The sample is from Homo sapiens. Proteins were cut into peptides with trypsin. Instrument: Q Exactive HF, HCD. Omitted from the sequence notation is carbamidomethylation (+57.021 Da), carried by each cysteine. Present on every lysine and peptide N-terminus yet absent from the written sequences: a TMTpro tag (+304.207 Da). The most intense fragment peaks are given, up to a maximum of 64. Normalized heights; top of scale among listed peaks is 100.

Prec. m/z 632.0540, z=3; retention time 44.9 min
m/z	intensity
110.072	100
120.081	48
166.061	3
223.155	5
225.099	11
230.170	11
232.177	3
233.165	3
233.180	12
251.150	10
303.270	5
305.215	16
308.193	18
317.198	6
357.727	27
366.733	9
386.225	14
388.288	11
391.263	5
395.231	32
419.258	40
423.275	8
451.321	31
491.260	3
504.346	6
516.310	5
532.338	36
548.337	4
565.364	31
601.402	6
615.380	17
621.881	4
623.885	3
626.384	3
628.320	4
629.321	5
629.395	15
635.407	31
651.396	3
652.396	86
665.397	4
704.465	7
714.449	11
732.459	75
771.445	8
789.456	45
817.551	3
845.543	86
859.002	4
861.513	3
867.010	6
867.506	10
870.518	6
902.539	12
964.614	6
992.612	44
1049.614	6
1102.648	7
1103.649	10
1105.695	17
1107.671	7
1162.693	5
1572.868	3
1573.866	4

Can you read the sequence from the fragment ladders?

The 3+ precursor ion, m/z 632.0540, has neutral mass 1893.140 Da.

Beginning at water plus a proton (19.018), read the y ions from the C-terminus:
y1 451.321: +432.303 = K(+304.21)
y2 565.364: +114.043 = N
y3 652.396: +87.032 = S
y4 789.456: +137.060 = H
y5 902.539: +113.083 = L/I
y6 1049.614: +147.075 = F
y7 1162.693: +113.079 = L/I
MH+ minus the last y ion: 731.45 = an unread stretch

Starting from a proton (1.007), the b series reads from the N-terminus:
b1 419.258: +418.251 = N with the terminal +304.21
b2 532.338: +113.080 = L/I
b4 732.459: +200.121 = a gap, perhaps L/I + S, or T + V
b5 845.543: +113.084 = L/I
b6 992.612: +147.069 = F
b7 1105.695: +113.083 = L/I

These steps get as far as NL(200.121 Da)LFLHSNK, leaving the gaps open. Read L as L or I.

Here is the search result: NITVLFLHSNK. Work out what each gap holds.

TV weighs 200.116, for the gap of 200.121.
Total: 1893.133 Da calculated, 1893.140 Da from the precursor.

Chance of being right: 0.99
Explained peaks: [(110.072, "imm H"), (120.081, "imm F"), (223.155, "internal-LH-CO"), (225.099, "internal-HS"), (251.150, "internal-LH"), (305.215, "whole tag"), (386.225, "y4-H2O++"), (391.263, "a1"), (395.231, "y4++"), (419.258, "b1"), (451.321, "y1"), (504.346, "a2"), (532.338, "b2"), (548.337, "y2-NH3"), (565.364, "y2"), (615.380, "b3-H2O"), (621.881, "b8++"), (652.396, "y3"), (665.397, "b9++"), (704.465, "a4"), (714.449, "b4-H2O"), (732.459, "b4"), (771.445, "y4-H2O"), (789.456, "y4"), (817.551, "a5"), (845.543, "b5"), (902.539, "y5"), (964.614, "a6"), (992.612, "b6"), (1049.614, "y6"), (1105.695, "b7"), (1162.693, "y7")]